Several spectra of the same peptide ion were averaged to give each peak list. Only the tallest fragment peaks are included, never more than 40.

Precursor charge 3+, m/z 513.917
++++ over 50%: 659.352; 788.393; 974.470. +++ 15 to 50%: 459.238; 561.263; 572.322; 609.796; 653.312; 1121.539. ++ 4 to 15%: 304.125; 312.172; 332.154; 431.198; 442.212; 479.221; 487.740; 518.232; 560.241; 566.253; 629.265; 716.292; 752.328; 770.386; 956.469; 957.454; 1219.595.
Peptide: FSSPFWESIFHR - 99%
Mods: none; Chemical formula: C75H98N18O18; Intensity explained: 92%
Annotated peaks: 788.393 y6, 659.352 y5, 974.470 y7, 459.238 y3, 609.796 y9^2+, 1121.539 y8, 572.322 y4, 653.312 y10^2+, 770.386 y6-H2O, 312.172 y2, 566.253 b5, 332.154 int(SPF), 431.198 int(PFW), 560.241 int(PFWE), 518.232 int(SPFW), 479.221 y7-NH3^2+, 487.740 y7^2+, 442.212 y3-NH3, 304.125 b3-H2O, 752.328 b6, 956.469 y7-H2O

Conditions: Biological source: Zea mays. Precursors were fragmented using CID.